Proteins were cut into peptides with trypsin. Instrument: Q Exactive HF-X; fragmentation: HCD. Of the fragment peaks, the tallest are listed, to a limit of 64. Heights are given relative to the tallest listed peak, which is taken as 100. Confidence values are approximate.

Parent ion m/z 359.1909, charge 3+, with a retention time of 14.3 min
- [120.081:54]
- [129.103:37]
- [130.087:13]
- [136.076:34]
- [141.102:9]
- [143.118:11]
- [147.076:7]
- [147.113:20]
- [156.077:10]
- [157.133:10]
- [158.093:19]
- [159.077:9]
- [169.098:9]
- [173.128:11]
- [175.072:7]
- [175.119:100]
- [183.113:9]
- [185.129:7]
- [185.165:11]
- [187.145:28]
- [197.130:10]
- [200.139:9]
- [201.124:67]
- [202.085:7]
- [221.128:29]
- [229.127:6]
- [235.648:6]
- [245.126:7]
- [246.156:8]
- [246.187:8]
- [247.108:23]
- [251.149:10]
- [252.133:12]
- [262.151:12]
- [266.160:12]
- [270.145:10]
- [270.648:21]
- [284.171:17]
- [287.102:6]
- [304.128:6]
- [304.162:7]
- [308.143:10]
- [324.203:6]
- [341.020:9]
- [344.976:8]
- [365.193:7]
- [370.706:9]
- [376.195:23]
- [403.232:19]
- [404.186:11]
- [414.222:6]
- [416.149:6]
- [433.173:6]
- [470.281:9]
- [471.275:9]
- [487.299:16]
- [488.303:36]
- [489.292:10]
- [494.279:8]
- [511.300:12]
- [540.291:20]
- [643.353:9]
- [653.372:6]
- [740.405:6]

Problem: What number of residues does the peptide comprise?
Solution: It contains 9 residues.

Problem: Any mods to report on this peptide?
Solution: Nope.

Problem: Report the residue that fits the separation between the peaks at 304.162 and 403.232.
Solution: Observed difference: 99.070. Matching residue: valine (V). Residue mass: 99.068.

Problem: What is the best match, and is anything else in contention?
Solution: TFSSLHVER
Estimated confidence: 0.99

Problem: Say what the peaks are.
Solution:
- 175.119: y1
- 304.162: y2
- 403.232: y3
- 540.291: y4
- 270.648: y4²⁺
- 653.372: y5
- 740.405: y6
- 370.706: y6²⁺
- 414.222: y7²⁺
- 158.093: y1-NH3
- 221.128: a2
- 120.081: immonium F

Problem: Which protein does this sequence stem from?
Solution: Dolichyl-phosphate beta-glucosyltransferase (ALG5, Q9Y673), residues 249 to 257.